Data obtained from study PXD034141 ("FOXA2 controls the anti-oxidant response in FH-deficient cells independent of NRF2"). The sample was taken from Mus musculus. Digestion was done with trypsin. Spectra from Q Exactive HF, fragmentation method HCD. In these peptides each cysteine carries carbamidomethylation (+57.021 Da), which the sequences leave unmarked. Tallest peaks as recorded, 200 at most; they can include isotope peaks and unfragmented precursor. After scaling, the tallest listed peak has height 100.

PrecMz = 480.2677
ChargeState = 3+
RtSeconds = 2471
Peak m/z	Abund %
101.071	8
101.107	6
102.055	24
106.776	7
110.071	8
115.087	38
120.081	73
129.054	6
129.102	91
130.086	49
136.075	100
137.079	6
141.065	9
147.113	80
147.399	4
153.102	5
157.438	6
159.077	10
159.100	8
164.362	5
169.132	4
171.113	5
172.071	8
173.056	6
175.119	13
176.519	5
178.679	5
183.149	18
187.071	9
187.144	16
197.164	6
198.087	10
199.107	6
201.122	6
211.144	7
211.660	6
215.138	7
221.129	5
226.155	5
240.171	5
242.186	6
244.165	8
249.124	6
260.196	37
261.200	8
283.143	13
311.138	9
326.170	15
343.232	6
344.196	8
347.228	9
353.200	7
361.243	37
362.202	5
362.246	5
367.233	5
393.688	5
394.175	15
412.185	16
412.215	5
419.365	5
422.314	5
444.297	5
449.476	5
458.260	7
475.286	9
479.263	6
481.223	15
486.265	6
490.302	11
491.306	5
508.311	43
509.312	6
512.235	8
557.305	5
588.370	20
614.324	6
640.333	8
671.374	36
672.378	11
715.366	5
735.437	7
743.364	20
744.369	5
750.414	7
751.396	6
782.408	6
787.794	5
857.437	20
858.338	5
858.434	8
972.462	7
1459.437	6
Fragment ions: y1 +K at 147.113, y2 +L at 260.196, y3 +T at 361.243, y4 +F at 508.311, y5 +Y at 671.374, y7 +GE at 857.437, y8 +D at 972.462, b2^2 +KK at 129.102, y1-NH3 at 130.086, y2-H2O at 242.186, y3-H2O at 343.232, y4-H2O at 490.302, y6-H2O at 782.408, b2-NH3 at 240.171, b7-H2O at 750.414, b7-NH3 at 751.396, a1 at 101.107, int GE-CO at 159.077, int DG at 173.056, int PL-CO at 183.149, int GE at 187.071, int TL-CO at 187.144, int PL at 211.144, int TL at 215.138, int FT-CO at 221.129, int KP at 226.155, int FT at 249.124, int YF-CO at 283.143, int YF at 311.138, int PLD at 326.170, int YFT-H2O at 394.175, int YFT at 412.185, int PLDGE at 512.235, imm. E at 102.055, imm. F at 120.081, imm. Y at 136.075, imm. Y iso1 at 137.079, y2 iso1 at 261.200, y3 iso1 at 362.246, y4-H2O iso1 at 491.306, y4 iso1 at 509.312, y5 iso1 at 672.378, y7 iso1 at 858.434
Suggested sequence: KKPLDGEYFTLK
Confidence: firm, 99%
Elemental formula: C68H107N15O19
Monoisotopic mass: 1437.7868 Da
Share of listed intensity explained: 69%
Order not fixed by the main ion series: P3-L4, G6-E7